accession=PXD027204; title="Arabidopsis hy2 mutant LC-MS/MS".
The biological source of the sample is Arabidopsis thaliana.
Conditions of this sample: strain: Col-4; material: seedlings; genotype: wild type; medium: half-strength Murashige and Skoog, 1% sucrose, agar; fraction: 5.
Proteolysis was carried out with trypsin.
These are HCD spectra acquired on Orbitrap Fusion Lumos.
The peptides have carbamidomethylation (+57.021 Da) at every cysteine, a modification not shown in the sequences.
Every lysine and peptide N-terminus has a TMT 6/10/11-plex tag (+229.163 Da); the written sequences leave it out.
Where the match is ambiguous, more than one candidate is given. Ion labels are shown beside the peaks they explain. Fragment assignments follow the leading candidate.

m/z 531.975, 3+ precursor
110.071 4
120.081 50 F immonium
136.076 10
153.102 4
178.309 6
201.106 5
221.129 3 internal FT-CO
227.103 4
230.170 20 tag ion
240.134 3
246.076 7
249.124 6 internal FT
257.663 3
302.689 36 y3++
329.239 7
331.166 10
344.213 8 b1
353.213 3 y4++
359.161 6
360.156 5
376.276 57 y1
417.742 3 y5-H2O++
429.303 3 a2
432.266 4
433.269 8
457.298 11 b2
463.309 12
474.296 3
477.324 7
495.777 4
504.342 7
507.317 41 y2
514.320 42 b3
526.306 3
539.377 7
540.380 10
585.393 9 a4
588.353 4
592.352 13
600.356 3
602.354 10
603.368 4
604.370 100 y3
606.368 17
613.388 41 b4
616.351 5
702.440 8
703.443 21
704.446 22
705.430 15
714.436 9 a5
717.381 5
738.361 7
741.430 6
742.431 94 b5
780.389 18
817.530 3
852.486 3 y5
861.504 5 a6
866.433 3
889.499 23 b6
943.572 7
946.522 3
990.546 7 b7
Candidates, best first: {"NLGVEFTPMK": "99%"}
Modifications: only the fixed ones | Chemical formula: C67[13C]8H122N14[15N]2O19S | Theoretical neutral mass: 1592.9002 Da | Matched intensity: 65% | Residues whose order the peaks leave open: none